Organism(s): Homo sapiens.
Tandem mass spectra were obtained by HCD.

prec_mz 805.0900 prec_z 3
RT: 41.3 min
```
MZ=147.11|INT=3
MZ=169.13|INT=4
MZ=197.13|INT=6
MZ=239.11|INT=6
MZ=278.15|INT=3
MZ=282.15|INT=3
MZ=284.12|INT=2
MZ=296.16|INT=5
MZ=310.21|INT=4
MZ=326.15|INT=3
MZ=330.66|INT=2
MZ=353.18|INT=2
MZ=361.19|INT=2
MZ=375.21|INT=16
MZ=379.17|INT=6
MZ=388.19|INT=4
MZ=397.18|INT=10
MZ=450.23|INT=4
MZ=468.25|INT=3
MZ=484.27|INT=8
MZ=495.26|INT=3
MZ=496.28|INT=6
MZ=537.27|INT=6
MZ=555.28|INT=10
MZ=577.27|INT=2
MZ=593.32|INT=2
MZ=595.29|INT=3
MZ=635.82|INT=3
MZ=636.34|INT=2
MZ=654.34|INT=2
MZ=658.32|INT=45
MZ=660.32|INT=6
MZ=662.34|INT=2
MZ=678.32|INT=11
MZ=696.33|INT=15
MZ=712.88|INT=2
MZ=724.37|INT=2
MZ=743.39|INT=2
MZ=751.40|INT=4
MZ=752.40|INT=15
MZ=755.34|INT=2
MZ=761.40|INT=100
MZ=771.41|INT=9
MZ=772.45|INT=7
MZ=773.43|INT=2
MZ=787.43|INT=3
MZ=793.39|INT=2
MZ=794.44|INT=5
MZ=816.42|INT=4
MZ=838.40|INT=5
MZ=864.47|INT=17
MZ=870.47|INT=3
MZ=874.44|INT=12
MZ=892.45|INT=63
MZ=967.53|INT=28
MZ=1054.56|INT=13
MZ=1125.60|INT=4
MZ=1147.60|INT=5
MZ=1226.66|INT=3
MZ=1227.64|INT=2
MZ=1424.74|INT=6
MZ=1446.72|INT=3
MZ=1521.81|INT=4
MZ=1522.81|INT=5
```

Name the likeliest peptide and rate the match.
THSAPTTPVPPTTASPVIPGEPMK
Est. probability: 0.99

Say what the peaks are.
y1 147.11, PV-CO internal 169.13, PV internal 197.13, b2 239.11, y2 278.15, PGE internal 284.12, PPT internal 296.16, PVI internal 310.21, b3 326.15, y3 375.21, b4-H2O 379.17, b8-H2O^2+ 388.19, b4 397.18, PPTTA internal 468.25, y9^2+ 484.27, b10^2+ 495.26, PTTPV internal 496.28, PPTTAS internal 555.28, b6-H2O 577.27, PTTPVP internal 593.32, b6 595.29, b13-H2O^2+ 635.82, y6 658.32, b7-H2O 678.32, b7 696.33, y14^2+ 712.88, y15-H2O^2+ 752.40, y15^2+ 761.40, y7 771.41, b8 793.39, y8 870.47, b9-H2O 874.44, b9 892.45, y9 967.53, y10 1054.56, y11 1125.60, y23-H2O^2+ 1147.60, y12 1226.66, y14 1424.74, b15 1446.72, y15 1521.81, y15 M+1 1522.81

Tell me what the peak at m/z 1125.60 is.
The ion y11 gives the peak at m/z 1125.60; it corresponds to the last 11 residues (ASPVIPGEPMK), charge 1+.

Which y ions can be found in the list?
y1, y2, y3, y6, y7, y8, y9, y10, y11, y12, y14 and y15.

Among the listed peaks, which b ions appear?
b2, b3, b4, b6, b7, b8, b9, b10 and b15.

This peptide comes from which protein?
Circadian-associated transcriptional repressor (CIART, Q8N365), residues 304 to 327.